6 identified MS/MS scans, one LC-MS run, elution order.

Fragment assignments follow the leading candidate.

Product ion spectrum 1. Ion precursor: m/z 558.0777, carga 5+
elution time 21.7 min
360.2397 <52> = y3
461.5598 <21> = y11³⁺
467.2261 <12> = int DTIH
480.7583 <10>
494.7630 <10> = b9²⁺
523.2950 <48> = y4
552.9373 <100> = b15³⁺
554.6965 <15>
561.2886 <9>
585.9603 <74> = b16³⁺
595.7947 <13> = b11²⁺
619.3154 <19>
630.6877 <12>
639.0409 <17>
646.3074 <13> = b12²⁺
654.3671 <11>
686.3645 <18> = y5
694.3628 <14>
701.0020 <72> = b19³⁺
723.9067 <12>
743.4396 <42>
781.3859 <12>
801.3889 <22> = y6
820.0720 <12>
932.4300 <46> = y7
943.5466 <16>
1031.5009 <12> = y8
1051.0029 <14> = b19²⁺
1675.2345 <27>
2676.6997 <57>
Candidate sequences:
  PPQKIETGHSDTIHDVVMDYYGKR: probable
Bond coverage: 11 of 23
Protein: Protein transport protein SEC13 homolog A (SEC13A, Q9SRI1)
Species: Arabidopsis thaliana
Observed mass: 2785.352 Da

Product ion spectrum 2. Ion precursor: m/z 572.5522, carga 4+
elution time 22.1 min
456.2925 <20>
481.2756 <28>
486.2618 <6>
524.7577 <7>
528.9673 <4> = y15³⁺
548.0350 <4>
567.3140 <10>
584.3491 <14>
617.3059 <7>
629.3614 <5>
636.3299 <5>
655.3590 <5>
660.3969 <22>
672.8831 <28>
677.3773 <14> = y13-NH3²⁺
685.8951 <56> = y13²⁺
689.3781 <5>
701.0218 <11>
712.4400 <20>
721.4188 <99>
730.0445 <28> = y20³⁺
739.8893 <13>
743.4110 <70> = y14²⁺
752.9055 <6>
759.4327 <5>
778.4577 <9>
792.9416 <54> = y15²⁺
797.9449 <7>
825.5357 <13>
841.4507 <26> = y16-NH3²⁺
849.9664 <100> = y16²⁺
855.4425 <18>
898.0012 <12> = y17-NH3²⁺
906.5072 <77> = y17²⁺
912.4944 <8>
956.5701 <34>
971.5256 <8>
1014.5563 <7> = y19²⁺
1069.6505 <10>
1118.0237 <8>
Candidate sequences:
  VC(cam)SELNVDGLRGDIVTNRAAK: probable
Bond coverage: 7 of 20
Observed mass: 2286.180 Da

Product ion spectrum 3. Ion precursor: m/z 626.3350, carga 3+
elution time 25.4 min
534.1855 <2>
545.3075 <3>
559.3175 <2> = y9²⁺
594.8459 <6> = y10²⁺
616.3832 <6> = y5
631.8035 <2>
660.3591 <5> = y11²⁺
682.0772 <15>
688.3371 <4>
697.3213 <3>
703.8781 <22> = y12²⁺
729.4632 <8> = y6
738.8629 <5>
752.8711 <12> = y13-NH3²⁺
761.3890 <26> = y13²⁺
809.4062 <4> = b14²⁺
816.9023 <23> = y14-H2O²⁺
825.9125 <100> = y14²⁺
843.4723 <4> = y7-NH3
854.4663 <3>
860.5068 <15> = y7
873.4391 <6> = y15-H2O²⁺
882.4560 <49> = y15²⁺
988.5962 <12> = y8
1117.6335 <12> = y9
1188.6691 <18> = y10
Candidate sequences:
  LLEDSMAEKMLAREIK: secure
Bond coverage: 12 of 15
Observed mass: 1875.983 Da

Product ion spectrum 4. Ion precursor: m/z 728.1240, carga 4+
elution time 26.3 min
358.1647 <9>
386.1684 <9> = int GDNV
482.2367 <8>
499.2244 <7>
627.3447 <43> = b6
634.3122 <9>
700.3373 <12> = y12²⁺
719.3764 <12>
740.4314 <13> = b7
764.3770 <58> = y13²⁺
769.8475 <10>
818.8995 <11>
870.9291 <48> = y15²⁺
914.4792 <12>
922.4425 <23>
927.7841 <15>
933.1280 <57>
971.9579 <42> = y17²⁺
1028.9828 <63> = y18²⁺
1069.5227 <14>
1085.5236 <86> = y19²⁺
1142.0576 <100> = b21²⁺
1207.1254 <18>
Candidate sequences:
  IGDNVKIINSDNVQEAARETDGYFIK: probable
Bond coverage: 8 of 25
Observed mass: 2908.467 Da

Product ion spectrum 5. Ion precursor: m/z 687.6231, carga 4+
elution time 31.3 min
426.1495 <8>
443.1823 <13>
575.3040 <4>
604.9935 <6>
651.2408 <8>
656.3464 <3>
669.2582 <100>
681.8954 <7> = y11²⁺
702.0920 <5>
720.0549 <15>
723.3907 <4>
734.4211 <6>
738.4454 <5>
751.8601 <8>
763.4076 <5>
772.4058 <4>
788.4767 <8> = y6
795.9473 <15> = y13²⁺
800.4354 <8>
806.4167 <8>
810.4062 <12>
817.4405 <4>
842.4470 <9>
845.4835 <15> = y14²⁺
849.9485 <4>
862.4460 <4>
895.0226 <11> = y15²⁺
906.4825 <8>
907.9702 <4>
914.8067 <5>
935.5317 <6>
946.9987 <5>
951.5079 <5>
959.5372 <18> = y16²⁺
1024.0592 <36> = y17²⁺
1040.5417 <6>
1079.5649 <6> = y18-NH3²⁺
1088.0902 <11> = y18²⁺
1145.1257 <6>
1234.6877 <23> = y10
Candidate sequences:
  TTEQLQEEVVDLKGELFMLRLQK: secure
Bond coverage: 9 of 22
Observed mass: 2746.463 Da

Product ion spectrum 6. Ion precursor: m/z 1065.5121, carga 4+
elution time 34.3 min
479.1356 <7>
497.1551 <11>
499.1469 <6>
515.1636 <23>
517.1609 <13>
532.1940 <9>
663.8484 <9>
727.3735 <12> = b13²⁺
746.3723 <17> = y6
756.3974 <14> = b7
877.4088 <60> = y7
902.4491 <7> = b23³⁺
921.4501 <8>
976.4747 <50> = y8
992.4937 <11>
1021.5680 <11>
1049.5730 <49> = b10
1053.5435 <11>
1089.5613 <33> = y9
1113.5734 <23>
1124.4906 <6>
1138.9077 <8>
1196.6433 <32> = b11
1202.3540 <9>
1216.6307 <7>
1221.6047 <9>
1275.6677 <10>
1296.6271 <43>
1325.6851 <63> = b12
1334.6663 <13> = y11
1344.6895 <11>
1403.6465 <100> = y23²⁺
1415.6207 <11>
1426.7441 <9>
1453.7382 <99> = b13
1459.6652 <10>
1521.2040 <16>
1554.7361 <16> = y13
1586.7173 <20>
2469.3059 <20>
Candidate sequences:
  LVNSREGPPVFEQPEMTYEKLMEYGNMLVMEQENVK: probable
Bond coverage: 11 of 35
Observed mass: 4258.019 Da

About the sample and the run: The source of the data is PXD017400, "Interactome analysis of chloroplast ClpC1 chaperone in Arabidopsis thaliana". Species of origin: Arabidopsis thaliana. The sample: material: rosette leaf, StrepTactin affinity eluate. Enzyme: trypsin. Measured on Q Exactive.